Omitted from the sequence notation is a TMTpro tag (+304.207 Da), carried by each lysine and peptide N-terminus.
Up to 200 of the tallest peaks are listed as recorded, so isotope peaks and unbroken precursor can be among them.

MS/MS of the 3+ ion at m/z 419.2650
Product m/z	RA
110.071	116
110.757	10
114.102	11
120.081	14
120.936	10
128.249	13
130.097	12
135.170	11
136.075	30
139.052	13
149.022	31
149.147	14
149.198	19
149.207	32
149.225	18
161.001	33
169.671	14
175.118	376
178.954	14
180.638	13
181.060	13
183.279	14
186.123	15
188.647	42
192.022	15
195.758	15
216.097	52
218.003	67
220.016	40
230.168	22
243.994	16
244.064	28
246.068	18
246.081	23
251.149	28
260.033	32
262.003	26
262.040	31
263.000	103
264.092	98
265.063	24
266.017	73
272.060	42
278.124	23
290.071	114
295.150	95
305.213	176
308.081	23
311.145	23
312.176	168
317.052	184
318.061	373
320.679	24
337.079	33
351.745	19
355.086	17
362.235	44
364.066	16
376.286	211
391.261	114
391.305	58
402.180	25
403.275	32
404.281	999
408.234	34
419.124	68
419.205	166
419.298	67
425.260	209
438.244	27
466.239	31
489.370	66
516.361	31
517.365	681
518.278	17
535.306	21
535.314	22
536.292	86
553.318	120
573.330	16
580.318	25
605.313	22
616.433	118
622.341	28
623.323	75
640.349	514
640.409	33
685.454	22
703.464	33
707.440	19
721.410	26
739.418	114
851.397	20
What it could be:
* IVVSGAHLR (prob. 0.75)
* IVVSGALHR (prob. 0.20)
What each peak is under the best match: H immonium at 110.071, y1 at 175.118, internal SGA at 216.097, whole tag at 305.213, y6²⁺ at 320.679, y3-NH3 at 408.234, y3 at 425.260, a2 at 489.370, b2 at 517.365, y5-NH3 at 536.292, y5 at 553.318, b3 at 616.433, y6-H2O at 622.341, y6-NH3 at 623.323, y6 at 640.349, b4-H2O at 685.454, b4 at 703.464, y7-H2O at 721.410, y7 at 739.418

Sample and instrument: Species of origin: Mus musculus. Digested with trypsin. Tandem mass spectra were obtained on Orbitrap Fusion Lumos.